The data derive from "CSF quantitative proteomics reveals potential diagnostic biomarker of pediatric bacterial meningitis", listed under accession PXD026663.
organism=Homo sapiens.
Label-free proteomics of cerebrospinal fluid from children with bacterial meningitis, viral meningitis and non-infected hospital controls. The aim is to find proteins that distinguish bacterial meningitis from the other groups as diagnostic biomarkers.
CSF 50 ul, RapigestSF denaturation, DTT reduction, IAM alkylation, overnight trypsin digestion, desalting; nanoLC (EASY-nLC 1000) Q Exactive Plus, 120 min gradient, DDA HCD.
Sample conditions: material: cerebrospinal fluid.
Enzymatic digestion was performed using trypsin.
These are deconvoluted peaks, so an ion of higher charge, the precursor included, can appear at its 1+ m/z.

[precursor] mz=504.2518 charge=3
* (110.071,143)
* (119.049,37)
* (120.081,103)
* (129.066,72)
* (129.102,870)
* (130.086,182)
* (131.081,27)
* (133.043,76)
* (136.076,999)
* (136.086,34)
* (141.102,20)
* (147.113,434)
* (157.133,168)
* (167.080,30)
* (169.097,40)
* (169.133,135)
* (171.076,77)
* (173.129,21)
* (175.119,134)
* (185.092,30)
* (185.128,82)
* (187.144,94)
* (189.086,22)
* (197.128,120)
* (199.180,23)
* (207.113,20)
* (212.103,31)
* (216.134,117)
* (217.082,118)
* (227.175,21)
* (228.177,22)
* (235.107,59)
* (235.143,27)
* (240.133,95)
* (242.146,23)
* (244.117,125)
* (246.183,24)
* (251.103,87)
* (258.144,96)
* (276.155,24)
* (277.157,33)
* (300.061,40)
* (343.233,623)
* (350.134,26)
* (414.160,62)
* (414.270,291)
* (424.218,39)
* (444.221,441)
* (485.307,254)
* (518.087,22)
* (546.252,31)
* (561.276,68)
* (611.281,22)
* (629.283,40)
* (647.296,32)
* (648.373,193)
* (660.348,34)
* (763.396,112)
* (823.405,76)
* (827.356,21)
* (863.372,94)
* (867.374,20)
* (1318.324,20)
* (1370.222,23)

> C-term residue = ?
K = lysine.

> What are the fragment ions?
147.11 y1, 246.18 y2, 343.23 y3, 414.27 y4, 485.31 y5, 648.37 y6, 763.40 y7, 216.13 b2, 546.25 b6, 647.30 b7, 863.37 b9, 129.10 y1-18, 130.09 y1-17, 629.28 b7-18, 141.10 internal AP-28, 169.10 internal AP, 169.13 internal PV-28, 189.09 internal TD-28, 197.13 internal PV, 207.11 internal YA-28, 217.08 internal TD, 235.11 internal YA, 240.13 internal AAP, 350.13 internal DYA, 136.08 imm. Y

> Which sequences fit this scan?
  SKTDGGTTDYAAPVK	confident